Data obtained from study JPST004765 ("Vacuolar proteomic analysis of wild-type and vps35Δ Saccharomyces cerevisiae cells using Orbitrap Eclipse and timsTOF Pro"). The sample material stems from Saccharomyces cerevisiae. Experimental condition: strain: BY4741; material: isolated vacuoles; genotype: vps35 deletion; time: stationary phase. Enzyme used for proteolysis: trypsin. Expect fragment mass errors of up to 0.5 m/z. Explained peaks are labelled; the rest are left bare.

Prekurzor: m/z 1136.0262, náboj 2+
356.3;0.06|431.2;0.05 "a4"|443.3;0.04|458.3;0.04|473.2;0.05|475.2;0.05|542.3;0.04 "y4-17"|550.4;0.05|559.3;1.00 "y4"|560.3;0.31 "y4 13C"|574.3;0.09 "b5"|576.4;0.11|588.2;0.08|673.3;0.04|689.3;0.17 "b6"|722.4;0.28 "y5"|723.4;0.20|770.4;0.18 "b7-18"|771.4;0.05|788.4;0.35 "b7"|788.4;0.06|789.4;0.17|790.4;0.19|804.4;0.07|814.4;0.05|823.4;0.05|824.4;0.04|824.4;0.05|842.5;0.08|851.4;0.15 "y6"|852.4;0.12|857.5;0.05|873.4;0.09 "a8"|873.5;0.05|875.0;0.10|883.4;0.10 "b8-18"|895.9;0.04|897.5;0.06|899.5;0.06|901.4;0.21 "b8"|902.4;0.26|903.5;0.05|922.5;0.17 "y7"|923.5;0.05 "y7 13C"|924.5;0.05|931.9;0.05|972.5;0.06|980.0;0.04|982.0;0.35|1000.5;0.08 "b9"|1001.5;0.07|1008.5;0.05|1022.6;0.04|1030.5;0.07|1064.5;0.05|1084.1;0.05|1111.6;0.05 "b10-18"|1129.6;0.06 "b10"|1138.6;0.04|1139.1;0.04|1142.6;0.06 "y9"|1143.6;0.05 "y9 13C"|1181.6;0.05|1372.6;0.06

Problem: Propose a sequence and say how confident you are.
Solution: TLDEDDVIVEGYAEYPTWR (confidence 99%)

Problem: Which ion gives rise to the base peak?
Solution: Identity of m/z 559.3: y4 - the last 4 residues (PTWR), charge 1+.

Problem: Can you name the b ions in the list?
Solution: b5, b6, b7, b8, b9 and b10.

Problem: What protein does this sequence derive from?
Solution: Mannan polymerase I complex VAN1 subunit (VAN1, P23642), residues 418 to 436.